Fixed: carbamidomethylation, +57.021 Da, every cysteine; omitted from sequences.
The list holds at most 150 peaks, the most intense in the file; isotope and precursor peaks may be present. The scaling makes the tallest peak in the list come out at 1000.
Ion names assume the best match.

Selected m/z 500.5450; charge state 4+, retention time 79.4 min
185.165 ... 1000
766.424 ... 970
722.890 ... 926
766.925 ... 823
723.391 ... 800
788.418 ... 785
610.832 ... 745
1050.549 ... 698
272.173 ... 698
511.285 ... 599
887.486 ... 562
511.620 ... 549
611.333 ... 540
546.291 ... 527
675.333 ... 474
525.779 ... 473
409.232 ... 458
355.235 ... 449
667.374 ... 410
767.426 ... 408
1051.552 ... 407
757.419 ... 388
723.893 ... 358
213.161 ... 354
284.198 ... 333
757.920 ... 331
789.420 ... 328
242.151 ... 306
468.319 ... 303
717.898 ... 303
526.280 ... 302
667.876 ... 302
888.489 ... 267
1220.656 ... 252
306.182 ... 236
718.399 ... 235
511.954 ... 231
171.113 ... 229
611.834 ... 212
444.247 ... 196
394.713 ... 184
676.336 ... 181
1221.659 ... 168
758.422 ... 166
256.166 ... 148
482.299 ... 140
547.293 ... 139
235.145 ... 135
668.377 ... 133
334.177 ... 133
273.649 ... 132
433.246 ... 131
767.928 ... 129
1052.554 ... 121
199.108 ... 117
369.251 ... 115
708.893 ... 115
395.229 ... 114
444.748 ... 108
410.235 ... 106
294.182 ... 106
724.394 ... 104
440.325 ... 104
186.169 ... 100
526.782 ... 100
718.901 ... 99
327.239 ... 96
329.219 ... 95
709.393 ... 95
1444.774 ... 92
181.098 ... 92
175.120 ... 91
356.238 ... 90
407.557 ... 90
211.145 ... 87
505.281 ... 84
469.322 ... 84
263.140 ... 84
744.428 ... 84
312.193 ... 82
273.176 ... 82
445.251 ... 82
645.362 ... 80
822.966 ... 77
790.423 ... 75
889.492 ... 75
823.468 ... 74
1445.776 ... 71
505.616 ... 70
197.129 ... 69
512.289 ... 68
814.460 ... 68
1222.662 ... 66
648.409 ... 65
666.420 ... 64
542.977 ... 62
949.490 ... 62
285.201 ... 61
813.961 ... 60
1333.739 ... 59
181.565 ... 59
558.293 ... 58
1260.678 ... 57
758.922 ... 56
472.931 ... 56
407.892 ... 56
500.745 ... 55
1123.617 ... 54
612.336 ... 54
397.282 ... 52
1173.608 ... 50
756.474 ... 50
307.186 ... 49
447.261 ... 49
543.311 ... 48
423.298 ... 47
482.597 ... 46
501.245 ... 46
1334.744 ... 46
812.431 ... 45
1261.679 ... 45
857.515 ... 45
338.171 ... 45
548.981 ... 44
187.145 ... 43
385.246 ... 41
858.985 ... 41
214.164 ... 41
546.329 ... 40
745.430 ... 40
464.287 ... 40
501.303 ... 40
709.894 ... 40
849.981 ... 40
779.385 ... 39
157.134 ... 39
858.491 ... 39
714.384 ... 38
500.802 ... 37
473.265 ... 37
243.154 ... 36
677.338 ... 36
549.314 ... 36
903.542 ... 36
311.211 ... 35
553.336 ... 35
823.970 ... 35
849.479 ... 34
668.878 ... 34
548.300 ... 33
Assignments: 171.113 (internal VA), 175.120 (y(1)+), 181.098 (internal PT-H2O), 185.165 (a(2)+), 186.169 (a(2)+ M+1), 199.108 (internal PT), 211.145 (internal LP), 213.161 (b(2)+), 214.164 (b(2)+ M+1), 235.145 (internal YV-CO), 242.151 (internal VAA), 243.154 (internal VAA M+1), 256.166 (internal AAL), 263.140 (internal YV), 272.173 (y(2)+), 273.176 (y(2)+ M+1), 273.649 (y(4)++), 284.198 (b(3)+), 285.201 (b(3)+ M+1), 294.182 (internal LPT-H2O), 306.182 (internal K(ac)Y-CO), 307.186 (internal K(ac)Y-CO M+1), 312.193 (internal LPT), 327.239 (a(4)+), 334.177 (internal K(ac)Y), 338.171 (y(5)++), 355.235 (b(4)+), 356.238 (b(4)+ M+1), 385.246 (internal TIK(ac)), 394.713 (y(6)++), 407.557 (y(9)+++), 407.892 (y(9)+++ M+1), 409.232 (y(3)+), 410.235 (y(3)+ M+1), 433.246 (internal K(ac)YV), 440.325 (a(5)+), 444.247 (y(7)++), 444.748 (y(7)++ M+1), 445.251 (y(7)++ M+2), 447.261 (internal IK(ac)Y), 468.319 (b(5)+), 469.322 (b(5)+ M+1), 482.299 (internal PTIK(ac)), 511.285 (y(12)+++), 511.620 (y(12)+++ M+1), 511.954 (y(12)+++ M+2), 512.289 (y(12)+++ M+3), 525.779 (y(8)++), 526.280 (y(8)++ M+1), 526.782 (y(8)++ M+2), 546.291 (y(4)+), 546.329 (internal IK(ac)YV), 547.293 (y(4)+ M+1), 548.300 (y(4)+ M+2), 548.981 (y(13)+++), 549.314 (y(13)+++ M+1), 610.832 (y(9)++), 611.333 (y(9)++ M+1), 611.834 (y(9)++ M+2), 612.336 (y(9)++ M+3), 645.362 (internal PTIK(ac)Y), 648.409 (b(7)-H2O+), 666.420 (b(7)+), 667.374 (y(10)++), 667.876 (y(10)++ M+1), 668.377 (y(10)++ M+2), 668.878 (y(10)++ M+3), 675.333 (y(5)+), 676.336 (y(5)+ M+1), 677.338 (y(5)+ M+2), 708.893 (y(11)-H2O++), 709.393 (y(11)-H2O++ M+1), 709.894 (y(11)-H2O++ M+2), 717.898 (y(11)++), 718.399 (y(11)++ M+1), 718.901 (y(11)++ M+2), 744.428 (internal PTIK(ac)YV), 745.430 (internal PTIK(ac)YV M+1), 757.419 (y(12)-H2O++), 757.920 (y(12)-H2O++ M+1), 758.422 (y(12)-H2O++ M+2), 758.922 (y(12)-H2O++ M+3), 766.424 (y(12)++), 766.925 (y(12)++ M+1), 767.426 (y(12)++ M+2), 767.928 (y(12)++ M+3), 788.418 (y(6)+), 789.420 (y(6)+ M+1), 790.423 (y(6)+ M+2), 813.961 (y(13)-H2O++), 814.460 (y(13)-NH3++), 822.966 (y(13)++), 823.468 (y(13)++ M+1), 823.970 (y(13)++ M+2), 849.479 (y(14)-H2O++), 849.981 (y(14)-H2O++ M+1), 858.491 (y(14)++), 858.985 (y(14)++ M+1), 887.486 (y(7)+), 888.489 (y(7)+ M+1), 889.492 (y(7)+ M+2), 1050.549 (y(8)+), 1051.552 (y(8)+ M+1), 1052.554 (y(8)+ M+2), 1220.656 (y(9)+), 1221.659 (y(9)+ M+1), 1222.662 (y(9)+ M+2), 1333.739 (y(10)+), 1334.744 (y(10)+ M+1)
Candidate sequences:
- IVAALPTIK(ac)YVLEHHPR - 0.99
Elemental formula: C94H151N25O23
Matched intensity: 84%
Bond coverage: 15 of 16
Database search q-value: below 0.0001
Protein match: Phosphoglycerate kinase (PGK1, P00560)
Position in protein: 40-56
Order taken from the database: I1-V2

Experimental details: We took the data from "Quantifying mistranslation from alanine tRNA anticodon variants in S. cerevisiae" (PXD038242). The specimen is from Saccharomyces cerevisiae. The digestion used trypsin. How were the spectra acquired? On Orbitrap Eclipse, using HCD.